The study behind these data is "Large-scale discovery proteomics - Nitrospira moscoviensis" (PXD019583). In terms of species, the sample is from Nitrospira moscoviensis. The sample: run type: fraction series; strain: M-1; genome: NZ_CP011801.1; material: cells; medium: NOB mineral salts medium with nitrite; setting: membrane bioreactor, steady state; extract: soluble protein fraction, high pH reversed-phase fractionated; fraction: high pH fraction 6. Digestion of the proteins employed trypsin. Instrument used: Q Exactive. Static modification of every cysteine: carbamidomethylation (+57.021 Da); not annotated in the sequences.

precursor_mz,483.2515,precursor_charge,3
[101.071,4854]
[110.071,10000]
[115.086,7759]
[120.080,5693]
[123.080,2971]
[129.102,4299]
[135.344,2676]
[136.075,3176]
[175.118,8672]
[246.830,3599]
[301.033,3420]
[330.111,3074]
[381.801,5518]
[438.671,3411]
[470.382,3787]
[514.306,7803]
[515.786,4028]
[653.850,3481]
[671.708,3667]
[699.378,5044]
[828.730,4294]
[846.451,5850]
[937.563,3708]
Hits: {"AAQM[+15.9949]ALFGQPNKR": "90%"}
Chemical formula: C62H102N20O18S | Mass error: -5.2 ppm | Cleavages seen: 5 of 12 | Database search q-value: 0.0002 | Species: Nitrospira moscoviensis | Precursor neutral mass: 1446.733 Da | Order not shown by the fragments: A1-M4, A5-L6, G8-Q9, P10-K12
Assignments: 101.071 [imm Q] | 115.086 [a2] | 120.080 [imm F] | 175.118 [y1] | 514.306 [y4] | 515.786 [y9++] | 699.378 [y6] | 846.451 [y7]